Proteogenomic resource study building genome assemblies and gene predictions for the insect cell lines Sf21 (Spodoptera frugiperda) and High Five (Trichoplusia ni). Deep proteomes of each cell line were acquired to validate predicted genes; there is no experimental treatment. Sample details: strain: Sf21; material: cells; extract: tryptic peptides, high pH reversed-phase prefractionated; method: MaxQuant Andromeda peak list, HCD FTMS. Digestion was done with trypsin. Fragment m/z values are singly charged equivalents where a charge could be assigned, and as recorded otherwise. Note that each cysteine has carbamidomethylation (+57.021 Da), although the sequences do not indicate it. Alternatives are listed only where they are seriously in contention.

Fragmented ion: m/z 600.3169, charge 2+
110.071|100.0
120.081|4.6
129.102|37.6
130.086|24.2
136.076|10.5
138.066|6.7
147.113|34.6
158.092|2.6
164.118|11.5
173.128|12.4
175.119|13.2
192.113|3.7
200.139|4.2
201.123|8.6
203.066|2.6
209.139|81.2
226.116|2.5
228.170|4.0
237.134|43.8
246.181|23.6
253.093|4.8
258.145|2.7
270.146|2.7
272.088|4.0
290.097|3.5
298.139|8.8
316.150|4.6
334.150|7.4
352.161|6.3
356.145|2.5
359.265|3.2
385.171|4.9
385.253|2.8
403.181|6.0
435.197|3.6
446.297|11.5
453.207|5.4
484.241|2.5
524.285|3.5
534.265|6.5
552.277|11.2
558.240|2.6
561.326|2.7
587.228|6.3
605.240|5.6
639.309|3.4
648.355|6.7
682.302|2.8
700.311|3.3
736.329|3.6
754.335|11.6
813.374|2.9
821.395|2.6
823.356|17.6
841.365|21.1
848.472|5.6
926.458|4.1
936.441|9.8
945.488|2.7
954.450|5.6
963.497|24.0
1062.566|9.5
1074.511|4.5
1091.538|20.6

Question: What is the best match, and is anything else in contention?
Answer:
- HVDTVSDSIVK [99%]

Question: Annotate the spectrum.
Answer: 147.113 y(1) +K, 246.181 y(2) +V, 359.265 y(3) +I, 446.297 y(4) +S, 561.326 y(5) +D, 648.355 y(6) +S, 848.472 y(8) +TV, 963.497 y(9) +D, 1062.566 y(10) +V, 237.134 b(2) +HV, 352.161 b(3) +D, 453.207 b(4) +T, 552.277 b(5) +V, 639.309 b(6) +S, 754.335 b(7) +D, 841.365 b(8) +S, 954.450 b(9) +I, 129.102 y(1)-H2O, 130.086 y(1)-NH3, 228.170 y(2)-H2O, 945.488 y(9)-H2O, 334.150 b(3)-H2O, 435.197 b(4)-H2O, 534.265 b(5)-H2O, 736.329 b(7)-H2O, 823.356 b(8)-H2O, 936.441 b(9)-H2O, 209.139 a(2), 524.285 a(5), 813.374 a(8), 926.458 a(9), 173.128 int TV-CO, 201.123 int TV, 203.066 int SD, 272.088 int SDS-H2O, 290.097 int SDS, 298.139 int VDT-H2O, 316.150 int VDT, 403.181 int DTVS, 110.071 immonium H

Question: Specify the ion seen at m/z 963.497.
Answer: m/z 963.497 is due to y(9), that is, the last 9 residues (DTVSDSIVK), charge 1+.

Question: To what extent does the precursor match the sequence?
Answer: The error is -0.1 ppm relative to the theoretical m/z of 600.3170.

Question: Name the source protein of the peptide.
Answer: DNA topoisomerase 2 (LOC118272495, A0A2H1VFE3, Spodoptera frugiperda), residues 333 to 343; number of other genes with the same peptide: 1.